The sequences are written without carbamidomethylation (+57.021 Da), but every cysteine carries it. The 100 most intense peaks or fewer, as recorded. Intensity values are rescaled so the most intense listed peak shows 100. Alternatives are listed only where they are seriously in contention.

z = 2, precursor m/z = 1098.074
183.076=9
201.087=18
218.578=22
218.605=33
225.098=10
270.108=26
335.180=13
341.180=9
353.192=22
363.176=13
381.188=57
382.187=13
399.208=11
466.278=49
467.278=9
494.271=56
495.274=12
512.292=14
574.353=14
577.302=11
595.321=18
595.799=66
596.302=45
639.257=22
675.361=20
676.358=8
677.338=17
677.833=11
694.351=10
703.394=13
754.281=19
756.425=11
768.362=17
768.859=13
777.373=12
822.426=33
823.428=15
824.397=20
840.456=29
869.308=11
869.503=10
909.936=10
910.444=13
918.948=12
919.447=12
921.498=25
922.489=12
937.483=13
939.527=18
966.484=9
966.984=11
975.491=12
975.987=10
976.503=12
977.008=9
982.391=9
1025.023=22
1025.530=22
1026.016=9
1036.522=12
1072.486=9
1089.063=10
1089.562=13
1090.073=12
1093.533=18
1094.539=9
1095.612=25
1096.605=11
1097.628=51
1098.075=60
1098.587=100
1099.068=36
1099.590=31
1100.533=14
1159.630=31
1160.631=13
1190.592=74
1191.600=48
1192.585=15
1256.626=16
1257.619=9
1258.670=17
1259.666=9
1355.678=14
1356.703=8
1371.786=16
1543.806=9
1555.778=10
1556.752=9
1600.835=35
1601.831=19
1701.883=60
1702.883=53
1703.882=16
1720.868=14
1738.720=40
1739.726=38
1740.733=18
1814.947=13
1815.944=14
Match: VGSHITGGDLYGVVHENTLVK
Probability: 99%
Mods: none
Chemical formula: C97H155N27O31
Theoretical neutral mass: 2194.1382 Da
Share of listed intensity explained: 45%
Observed mass: 2194.133 Da
Stretches of unproven order: V1-H4, G8-D9, G12-V13, N17-T18
Ions assigned:
* 1701.883 = y(16)
* 1098.075 = prec(2+)
* 381.188 = b(4)
* 494.271 = b(5)
* 1702.883 = y(16)+i
* 466.278 = a(5)
* 1600.835 = y(15)
* 840.456 = y(7)
* 1095.612 = y(10)
* 353.192 = a(4)
* 1025.023 = b(20)(2+)
* 1025.530 = b(20)(2+)+i
* 824.397 = b(9)
* 1601.831 = y(15)+i
* 939.527 = y(8)
* 595.321 = b(6)
* 1258.670 = y(11)
* 1703.882 = y(16)+2i
* 1371.786 = y(12)
* 1256.626 = b(13)
* 574.353 = y(5)
* 1100.533 = b(11)
* 1355.678 = b(14)
* 1815.944 = y(17)+i
* 382.187 = b(4)+i
* 1814.947 = y(17)
* 363.176 = b(4)-H2O
* 937.483 = b(10)
* 1089.562 = prec-H2O(2+)+i
* 703.394 = y(6)
* 910.444 = b(18)-NH3(2+)
* 495.274 = b(5)+i
* 975.491 = b(19)(2+)
* 922.489 = y(8)-NH3
* 918.948 = b(18)(2+)
* 919.447 = b(18)(2+)+i
* 1090.073 = prec-H2O(2+)+2i
* 577.302 = b(6)-H2O
* 966.984 = b(19)-H2O(2+)+i
* 909.936 = b(18)-H2O(2+)
* 975.987 = b(19)(2+)+i
* 1089.063 = prec-H2O(2+)
* 225.098 = int SH
* 1259.666 = y(11)+i
* 467.278 = a(5)+i
* 1257.619 = b(13)+i
* 1543.806 = y(14)
* 966.484 = b(19)-H2O(2+)

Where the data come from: Species sampled: Drosophila melanogaster. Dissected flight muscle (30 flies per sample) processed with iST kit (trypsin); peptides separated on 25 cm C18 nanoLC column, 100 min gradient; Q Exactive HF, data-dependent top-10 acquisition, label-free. Sample details: material: flight muscle. Proteins were digested with trypsin. Data were collected with HCD fragmentation on Q Exactive HF.